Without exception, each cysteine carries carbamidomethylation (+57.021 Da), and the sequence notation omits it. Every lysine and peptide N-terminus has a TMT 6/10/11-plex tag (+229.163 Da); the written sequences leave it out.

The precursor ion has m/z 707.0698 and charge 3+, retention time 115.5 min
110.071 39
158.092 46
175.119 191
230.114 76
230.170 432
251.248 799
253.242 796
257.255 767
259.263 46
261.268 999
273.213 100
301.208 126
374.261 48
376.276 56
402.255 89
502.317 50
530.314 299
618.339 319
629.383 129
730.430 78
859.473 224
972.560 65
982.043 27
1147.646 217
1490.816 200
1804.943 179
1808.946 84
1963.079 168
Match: ATQVTEIGKDCIGLR (prob. 99%)
Molecular formula: C85[13C]8H161N23[15N]2O28S
Monoisotopic mass: 2118.1873 Da
Intensity explained: 39%
Bond coverage: 9 of 14
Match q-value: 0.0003
From protein: Coatomer subunit alpha (MGAL_10B085042, A0A8B6EAM9)
Residues: 1204-1218
Order not shown by the fragments: G8-D10, C11-L14
Peak labels: y1 175.12, y5 618.34, y8 1147.65, y11 1490.82, b1 301.21, b2 402.26, b3 530.31, b4 629.38, b5 730.43, b6 859.47, b7 972.56, y1-NH3 158.09, a1 273.21, a2 374.26, a3 502.32, tag ion 230.17

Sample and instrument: The sample derives from Mytilus galloprovincialis. Recorded for this sample: run type: fraction series; material: gills; mixed conditions: control, solvent control (acetone) and TDCPP 10 µg/L at 7 and 28 days; extract: high pH reversed-phase peptide fraction; fraction: fraction 5. Peptides were generated by digestion with trypsin. MS/MS acquired on LTQ Orbitrap Elite.